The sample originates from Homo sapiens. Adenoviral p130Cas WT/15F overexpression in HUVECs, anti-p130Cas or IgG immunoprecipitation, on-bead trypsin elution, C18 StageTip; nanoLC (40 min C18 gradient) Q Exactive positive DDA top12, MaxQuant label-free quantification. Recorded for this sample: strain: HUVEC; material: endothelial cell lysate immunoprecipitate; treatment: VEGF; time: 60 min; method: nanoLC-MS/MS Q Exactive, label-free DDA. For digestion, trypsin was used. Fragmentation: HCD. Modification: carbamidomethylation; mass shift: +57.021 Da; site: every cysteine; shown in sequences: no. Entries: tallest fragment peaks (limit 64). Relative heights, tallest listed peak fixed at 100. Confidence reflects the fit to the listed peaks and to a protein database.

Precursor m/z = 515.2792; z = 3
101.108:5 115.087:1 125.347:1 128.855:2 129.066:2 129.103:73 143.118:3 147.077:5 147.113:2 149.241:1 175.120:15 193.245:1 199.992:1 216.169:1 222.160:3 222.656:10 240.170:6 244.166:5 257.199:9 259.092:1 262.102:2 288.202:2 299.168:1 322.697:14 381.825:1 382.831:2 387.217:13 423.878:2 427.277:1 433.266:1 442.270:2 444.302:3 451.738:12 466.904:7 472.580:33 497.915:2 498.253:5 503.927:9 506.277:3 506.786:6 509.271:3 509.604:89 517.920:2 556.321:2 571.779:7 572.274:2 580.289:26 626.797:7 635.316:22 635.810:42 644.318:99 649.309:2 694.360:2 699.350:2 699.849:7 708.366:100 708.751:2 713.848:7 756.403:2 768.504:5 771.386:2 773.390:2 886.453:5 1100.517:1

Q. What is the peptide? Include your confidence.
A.
#1 KKQQEEEAERLR: 0.99

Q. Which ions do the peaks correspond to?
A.
a1: 101.108
b2^2: 129.103
y1: 175.120
y3^2: 222.656
b2-NH3: 240.170
b2: 257.199
int(EE): 259.092
y2: 288.202
y5^2: 322.697
y6^2: 387.217
y3-NH3: 427.277
y3: 444.302
y7^2: 451.738
y11^3: 472.580
precursor-H2O^3: 509.271
precursor-NH3^3: 509.604
y4-NH3: 556.321
y9-NH3^2: 571.779
y9^2: 580.289
y10-H2O^2: 635.316
y10-NH3^2: 635.810
y10^2: 644.318
y11-H2O^2: 699.350
y11-NH3^2: 699.849
y11^2: 708.366
y6-NH3: 756.403
b9: 1100.517